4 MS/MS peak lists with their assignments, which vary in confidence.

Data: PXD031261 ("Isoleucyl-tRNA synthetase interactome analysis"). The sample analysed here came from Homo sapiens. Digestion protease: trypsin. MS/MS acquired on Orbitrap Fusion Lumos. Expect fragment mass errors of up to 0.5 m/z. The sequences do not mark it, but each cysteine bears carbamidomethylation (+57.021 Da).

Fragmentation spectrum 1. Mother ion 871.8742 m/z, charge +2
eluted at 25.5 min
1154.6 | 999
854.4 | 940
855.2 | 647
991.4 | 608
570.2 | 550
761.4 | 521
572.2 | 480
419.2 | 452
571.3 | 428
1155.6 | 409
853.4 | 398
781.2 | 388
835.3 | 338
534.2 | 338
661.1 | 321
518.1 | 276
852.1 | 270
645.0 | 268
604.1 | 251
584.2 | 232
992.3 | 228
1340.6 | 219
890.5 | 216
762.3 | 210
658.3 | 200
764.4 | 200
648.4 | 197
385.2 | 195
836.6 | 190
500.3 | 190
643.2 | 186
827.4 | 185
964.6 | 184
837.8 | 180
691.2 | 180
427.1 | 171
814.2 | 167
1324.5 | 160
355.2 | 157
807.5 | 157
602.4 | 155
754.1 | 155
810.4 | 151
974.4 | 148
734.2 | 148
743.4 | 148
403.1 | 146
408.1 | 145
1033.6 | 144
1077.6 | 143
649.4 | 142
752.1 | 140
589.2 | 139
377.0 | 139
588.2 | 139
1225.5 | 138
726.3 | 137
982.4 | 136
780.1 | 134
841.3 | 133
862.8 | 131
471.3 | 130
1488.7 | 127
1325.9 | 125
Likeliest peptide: EICN(+0.98)AYTELNDPM(+15.99)R (secure, 98%)
Chemical formula: C71H111N19O28S2 | Error: +2.9 ppm | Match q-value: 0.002 | Residues whose order the peaks leave open: I2-C3, P12-R14
Fragment assignments:
y3: 419.2
y4: 534.2
y5: 648.4
y6: 761.4
y7: 890.5
y8: 991.4
y9: 1154.6
y10: 1225.5
y11: 1340.6
y13 2+: 807.5
b3: 403.1
b4: 518.1
b5: 589.2
b7: 853.4
b8: 982.4
b11: 1324.5
y6-H2O: 743.4
y8-NH3: 974.4
b3-H2O: 385.2
b5-NH3: 572.2
b6-H2O: 734.2
b7-H2O: 835.3
precursor-H2O 2+: 862.8
y6 isotope: 762.3
y8 isotope: 992.3
y9 isotope: 1155.6

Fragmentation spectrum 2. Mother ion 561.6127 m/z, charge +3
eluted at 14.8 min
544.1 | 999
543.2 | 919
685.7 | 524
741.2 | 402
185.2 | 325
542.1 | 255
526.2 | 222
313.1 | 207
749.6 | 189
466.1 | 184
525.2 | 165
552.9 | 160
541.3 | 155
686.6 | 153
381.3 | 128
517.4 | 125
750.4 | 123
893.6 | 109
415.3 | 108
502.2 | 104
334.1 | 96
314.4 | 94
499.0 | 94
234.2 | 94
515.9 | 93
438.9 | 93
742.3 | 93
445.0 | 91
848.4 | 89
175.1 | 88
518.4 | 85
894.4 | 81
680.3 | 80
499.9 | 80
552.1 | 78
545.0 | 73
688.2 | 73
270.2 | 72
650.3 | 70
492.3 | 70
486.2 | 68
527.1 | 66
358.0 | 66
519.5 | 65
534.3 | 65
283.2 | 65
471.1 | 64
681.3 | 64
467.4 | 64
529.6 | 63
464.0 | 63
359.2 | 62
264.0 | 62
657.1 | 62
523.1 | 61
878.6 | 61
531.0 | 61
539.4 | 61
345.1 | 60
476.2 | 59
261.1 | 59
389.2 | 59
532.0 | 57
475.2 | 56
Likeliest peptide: AIQGGTSHHLGQN(+0.98)FSK (favoured, 70%); else AIQ(+0.98)GGTSHHLGQNFSK (outside chance, 10%); else AIQGGTSHHLGQ(+0.98)NFSK (outside chance, 10%)
Localization is not certain.
Fragment assignments for the leading candidate:
y2: 234.2
y3: 381.3
y8 2+: 466.1
y12 3+: 438.9
y13 2+: 685.7
b2: 185.2
b3: 313.1
b10 2+: 502.2

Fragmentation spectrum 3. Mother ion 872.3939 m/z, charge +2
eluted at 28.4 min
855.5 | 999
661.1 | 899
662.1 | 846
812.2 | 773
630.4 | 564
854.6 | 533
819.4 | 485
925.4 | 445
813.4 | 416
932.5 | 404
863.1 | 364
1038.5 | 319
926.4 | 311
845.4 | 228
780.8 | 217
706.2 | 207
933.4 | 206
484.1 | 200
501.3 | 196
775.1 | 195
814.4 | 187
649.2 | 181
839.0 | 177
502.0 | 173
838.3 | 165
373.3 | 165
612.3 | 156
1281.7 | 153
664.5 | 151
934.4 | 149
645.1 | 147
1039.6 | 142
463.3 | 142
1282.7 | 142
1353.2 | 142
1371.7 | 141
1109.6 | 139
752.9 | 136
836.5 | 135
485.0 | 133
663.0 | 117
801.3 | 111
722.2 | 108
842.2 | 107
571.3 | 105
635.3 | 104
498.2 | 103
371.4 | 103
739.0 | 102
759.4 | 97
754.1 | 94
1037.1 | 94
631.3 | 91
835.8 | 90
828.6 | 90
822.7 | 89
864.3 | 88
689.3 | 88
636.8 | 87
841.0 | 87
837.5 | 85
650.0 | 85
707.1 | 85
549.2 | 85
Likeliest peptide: M(+31.99)IDAGDALIYM(+15.99)EPEK (probable, 85%)
Chemical formula: C74H118N16O28S2 | Error: -0.6 ppm | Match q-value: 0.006 | Residues whose order the peaks leave open: M1-A4, G5-D6, M11-E12, P13-K15
Fragment assignments:
y3: 373.3
y5: 649.2
y6: 812.2
y7: 925.4
y8: 1038.5
y9: 1109.6
y11: 1281.7
b6: 635.3
b7: 706.2
b8: 819.4
b9: 932.5
b12: 1371.7
b8-H2O: 801.3
b4 or y7 2+: 463.3
precursor-H2O 2+: 863.1
y5 isotope: 650.0
b7 isotope: 707.1
y6 isotope: 813.4
y7 isotope: 926.4
b9 isotope: 933.4
y8 isotope: 1039.6
y11 isotope: 1282.7

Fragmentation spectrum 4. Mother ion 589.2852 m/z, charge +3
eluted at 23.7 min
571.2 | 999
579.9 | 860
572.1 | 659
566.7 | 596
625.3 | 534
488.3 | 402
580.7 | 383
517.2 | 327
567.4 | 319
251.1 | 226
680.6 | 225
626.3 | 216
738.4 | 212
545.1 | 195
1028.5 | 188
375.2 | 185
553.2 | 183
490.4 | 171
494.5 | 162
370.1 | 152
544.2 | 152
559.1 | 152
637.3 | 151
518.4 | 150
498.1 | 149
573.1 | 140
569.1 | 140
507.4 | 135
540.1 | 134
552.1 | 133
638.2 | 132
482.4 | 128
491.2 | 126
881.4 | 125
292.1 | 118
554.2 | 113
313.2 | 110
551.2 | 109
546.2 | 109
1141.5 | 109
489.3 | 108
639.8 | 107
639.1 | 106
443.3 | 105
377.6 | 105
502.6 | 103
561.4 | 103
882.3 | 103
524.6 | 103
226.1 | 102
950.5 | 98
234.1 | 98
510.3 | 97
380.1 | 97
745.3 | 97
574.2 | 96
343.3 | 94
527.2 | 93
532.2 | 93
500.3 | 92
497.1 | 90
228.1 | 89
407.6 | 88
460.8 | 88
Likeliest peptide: N(+0.98)YKSEEEFIHINNK (probable, 90%)
Chemical formula: C78H116N20O27 | Error: +1.1 ppm | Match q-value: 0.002 | Residues whose order the peaks leave open: N1-K3, N12-K14
Fragment assignments:
y3: 375.2
y4: 488.3
y5: 625.3
y5 2+: 313.2
y6: 738.4
y7 2+: 443.3
y10 2+: 637.3
y11 2+: 680.6
b7: 881.4
b8: 1028.5
b9: 1141.5
b9 2+: 571.2
b10 2+: 639.8
a2: 251.1
y4 isotope: 489.3
y5 isotope: 626.3